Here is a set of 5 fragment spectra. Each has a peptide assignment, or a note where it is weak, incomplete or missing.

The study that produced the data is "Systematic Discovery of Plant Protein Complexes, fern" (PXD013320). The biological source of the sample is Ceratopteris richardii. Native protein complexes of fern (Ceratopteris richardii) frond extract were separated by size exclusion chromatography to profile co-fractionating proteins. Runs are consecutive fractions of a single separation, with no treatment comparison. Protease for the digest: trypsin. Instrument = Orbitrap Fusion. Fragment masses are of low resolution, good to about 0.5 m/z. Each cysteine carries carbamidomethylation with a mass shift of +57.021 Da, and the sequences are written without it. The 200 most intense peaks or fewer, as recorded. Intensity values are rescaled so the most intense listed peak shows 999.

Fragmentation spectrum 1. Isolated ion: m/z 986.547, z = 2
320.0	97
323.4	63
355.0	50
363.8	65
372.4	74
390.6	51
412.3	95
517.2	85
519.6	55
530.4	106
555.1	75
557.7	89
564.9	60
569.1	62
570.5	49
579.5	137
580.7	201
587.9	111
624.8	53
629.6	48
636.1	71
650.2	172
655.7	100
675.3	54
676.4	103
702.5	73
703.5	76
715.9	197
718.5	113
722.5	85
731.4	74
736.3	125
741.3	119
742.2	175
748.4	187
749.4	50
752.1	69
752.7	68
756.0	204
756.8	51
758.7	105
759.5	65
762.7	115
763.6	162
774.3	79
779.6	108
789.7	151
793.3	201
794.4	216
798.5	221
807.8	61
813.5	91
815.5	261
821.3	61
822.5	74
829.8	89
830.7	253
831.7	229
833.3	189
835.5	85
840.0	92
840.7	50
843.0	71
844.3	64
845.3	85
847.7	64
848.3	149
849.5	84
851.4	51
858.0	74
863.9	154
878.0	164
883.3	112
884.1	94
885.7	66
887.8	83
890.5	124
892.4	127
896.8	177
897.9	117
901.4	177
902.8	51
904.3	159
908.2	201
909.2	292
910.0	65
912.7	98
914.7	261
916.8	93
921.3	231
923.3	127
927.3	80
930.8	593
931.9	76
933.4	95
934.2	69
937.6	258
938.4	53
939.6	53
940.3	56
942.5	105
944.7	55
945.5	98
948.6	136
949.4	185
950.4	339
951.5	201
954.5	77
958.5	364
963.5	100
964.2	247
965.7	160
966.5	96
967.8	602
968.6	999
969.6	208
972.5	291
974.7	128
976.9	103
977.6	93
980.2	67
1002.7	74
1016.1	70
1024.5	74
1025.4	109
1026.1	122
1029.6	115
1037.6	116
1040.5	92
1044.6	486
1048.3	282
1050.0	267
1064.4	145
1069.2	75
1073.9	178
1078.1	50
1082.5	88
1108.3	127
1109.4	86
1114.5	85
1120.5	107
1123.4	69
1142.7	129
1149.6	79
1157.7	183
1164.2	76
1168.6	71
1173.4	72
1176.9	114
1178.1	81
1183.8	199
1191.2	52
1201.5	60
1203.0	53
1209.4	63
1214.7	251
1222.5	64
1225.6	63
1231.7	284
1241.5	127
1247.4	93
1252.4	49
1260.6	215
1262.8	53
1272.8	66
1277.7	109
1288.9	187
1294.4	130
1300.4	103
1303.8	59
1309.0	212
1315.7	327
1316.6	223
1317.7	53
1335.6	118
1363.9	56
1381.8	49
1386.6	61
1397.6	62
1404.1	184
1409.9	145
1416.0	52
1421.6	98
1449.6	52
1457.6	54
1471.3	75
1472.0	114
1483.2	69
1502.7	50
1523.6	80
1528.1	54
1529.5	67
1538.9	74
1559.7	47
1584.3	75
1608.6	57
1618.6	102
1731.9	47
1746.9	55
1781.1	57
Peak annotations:
y9 1044.6
y10 +I 1157.7
y10++ 579.5
y11 +G 1214.7
y12 +T 1315.7
b8 815.5
b11 +IDV 1142.7
y7-NH3 813.5
prec-H2O++ 977.6
y12 isotope 1316.6
Peptide call: LIDSEVTGIDVLQSLLEK
Est. probability: 40%

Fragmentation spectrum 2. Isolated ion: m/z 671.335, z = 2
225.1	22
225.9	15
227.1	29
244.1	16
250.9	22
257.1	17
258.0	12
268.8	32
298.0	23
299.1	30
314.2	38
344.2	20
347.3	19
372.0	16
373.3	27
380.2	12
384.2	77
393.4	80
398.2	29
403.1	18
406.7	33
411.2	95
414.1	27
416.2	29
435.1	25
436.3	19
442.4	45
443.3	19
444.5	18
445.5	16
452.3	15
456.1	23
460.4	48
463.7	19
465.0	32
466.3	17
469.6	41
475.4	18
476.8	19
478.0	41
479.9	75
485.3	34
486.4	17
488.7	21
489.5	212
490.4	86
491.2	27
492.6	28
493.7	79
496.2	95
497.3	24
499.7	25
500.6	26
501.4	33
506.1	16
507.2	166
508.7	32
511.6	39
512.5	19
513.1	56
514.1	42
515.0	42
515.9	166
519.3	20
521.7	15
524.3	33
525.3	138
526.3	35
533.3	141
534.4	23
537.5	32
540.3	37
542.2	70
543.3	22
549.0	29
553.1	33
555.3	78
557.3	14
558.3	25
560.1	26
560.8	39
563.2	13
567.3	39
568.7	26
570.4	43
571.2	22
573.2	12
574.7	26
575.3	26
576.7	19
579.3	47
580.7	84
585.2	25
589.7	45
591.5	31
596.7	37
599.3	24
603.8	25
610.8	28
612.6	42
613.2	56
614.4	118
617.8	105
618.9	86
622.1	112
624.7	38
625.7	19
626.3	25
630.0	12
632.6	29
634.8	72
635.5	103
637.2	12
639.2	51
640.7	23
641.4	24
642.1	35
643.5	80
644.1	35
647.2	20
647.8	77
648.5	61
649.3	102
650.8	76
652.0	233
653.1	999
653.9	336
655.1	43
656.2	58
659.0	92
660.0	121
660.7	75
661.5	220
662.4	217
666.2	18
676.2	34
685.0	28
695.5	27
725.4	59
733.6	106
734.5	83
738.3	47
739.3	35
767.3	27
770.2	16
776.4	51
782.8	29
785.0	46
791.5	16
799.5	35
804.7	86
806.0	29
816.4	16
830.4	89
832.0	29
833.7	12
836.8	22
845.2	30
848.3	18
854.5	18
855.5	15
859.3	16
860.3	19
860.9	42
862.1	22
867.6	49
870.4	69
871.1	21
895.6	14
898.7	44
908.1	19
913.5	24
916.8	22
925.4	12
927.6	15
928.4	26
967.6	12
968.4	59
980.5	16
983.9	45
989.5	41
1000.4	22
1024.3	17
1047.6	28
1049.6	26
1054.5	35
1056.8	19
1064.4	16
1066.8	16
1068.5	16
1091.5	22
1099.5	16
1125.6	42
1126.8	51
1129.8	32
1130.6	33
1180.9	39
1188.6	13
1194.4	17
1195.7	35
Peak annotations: none
Peptide call: unassigned

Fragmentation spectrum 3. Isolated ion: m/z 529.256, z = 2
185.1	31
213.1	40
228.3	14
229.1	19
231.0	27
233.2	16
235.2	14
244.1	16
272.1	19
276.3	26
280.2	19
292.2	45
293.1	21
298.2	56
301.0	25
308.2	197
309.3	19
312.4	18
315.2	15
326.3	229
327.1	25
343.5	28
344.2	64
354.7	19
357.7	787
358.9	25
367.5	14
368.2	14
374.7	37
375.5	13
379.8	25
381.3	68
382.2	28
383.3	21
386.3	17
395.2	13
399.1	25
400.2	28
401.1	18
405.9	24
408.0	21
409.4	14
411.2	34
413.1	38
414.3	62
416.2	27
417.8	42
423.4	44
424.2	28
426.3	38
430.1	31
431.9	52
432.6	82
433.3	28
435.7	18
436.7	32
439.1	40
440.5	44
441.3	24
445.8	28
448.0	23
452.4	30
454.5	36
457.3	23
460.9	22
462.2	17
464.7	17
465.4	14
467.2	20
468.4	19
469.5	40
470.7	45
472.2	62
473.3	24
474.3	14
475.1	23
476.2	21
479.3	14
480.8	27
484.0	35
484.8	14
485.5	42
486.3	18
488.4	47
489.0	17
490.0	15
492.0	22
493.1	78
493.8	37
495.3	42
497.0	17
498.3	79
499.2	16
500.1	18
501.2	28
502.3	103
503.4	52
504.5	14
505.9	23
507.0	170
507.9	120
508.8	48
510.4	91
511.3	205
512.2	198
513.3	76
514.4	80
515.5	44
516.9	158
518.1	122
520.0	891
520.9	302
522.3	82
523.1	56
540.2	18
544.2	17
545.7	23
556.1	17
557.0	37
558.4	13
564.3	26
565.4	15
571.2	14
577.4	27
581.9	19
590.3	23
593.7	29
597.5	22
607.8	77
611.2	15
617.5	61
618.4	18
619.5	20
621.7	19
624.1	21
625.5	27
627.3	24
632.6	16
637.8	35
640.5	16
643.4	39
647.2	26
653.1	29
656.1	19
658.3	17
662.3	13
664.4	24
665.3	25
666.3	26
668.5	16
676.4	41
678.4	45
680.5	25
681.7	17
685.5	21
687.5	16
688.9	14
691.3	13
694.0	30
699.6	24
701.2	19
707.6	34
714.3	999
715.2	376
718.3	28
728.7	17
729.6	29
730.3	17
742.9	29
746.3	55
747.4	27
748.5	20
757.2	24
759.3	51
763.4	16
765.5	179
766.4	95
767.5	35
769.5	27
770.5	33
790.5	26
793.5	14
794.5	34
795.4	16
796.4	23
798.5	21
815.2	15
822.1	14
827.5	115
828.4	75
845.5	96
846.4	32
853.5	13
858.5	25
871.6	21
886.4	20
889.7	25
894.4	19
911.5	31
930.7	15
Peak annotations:
y4 502.3
y6 +PD 714.3
y6++ 357.7
y7 +I 827.5
b2 +ET 231.0
b3 +I 344.2
b2-H2O 213.1
b3-H2O 326.3
prec-H2O++ 520.0
y6 isotope 715.2
y7 isotope 828.4
Peptide call: ETIPDPEEK
Est. probability: 90%
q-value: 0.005
From protein: RuBisCO large subunit-binding protein subunit alpha (KP509_10G077900, A0A8T2U0W5)

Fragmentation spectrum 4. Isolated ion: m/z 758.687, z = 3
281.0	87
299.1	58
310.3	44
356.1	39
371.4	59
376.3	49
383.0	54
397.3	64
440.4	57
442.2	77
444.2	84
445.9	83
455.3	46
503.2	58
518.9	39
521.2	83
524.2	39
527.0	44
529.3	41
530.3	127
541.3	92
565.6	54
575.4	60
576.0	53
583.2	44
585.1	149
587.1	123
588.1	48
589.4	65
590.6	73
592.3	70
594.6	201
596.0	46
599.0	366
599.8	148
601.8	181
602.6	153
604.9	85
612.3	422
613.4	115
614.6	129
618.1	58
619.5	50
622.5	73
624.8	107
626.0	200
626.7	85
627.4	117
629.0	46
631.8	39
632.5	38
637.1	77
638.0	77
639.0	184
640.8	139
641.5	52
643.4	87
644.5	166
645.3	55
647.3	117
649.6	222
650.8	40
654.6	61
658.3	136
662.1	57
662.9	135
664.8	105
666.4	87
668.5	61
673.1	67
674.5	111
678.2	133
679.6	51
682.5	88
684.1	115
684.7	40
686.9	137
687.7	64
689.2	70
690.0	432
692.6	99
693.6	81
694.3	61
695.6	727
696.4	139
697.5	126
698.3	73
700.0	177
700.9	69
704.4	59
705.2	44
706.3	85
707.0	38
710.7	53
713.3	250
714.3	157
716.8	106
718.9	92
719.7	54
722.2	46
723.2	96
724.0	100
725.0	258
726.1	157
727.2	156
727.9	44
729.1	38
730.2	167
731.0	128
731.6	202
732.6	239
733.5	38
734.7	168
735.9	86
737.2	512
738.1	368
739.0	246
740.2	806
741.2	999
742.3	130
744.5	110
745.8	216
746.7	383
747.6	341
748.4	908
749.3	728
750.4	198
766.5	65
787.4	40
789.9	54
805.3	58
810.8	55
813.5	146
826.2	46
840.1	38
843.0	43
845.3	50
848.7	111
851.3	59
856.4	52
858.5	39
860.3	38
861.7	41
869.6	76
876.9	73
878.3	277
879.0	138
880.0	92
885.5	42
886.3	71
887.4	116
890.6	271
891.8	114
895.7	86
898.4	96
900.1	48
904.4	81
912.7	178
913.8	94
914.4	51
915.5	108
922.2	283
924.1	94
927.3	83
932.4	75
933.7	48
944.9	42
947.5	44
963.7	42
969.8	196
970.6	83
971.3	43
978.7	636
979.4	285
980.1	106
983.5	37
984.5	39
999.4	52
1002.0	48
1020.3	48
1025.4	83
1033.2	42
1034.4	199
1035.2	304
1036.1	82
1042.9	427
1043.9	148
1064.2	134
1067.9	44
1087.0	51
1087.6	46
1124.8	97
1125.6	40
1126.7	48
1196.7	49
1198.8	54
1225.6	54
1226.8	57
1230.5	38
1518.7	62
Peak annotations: none
Peptide call: not identified

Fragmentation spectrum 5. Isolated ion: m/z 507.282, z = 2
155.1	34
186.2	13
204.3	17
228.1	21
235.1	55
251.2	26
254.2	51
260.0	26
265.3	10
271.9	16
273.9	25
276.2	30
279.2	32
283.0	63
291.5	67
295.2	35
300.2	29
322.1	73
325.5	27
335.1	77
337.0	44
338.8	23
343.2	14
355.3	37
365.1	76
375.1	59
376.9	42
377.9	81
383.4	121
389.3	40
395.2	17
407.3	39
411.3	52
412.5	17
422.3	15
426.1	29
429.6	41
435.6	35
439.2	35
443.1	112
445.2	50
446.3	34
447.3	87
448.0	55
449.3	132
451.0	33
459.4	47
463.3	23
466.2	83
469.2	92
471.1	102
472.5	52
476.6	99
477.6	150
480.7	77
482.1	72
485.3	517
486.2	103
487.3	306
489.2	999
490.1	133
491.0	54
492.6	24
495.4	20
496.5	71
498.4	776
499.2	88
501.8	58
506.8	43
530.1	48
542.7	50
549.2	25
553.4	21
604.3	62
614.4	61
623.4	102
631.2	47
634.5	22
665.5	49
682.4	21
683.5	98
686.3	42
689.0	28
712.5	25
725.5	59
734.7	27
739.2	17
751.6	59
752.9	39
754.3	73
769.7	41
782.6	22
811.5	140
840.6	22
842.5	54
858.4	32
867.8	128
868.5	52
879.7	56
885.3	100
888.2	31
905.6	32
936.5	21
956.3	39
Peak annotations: none
Peptide call: no peptide assigned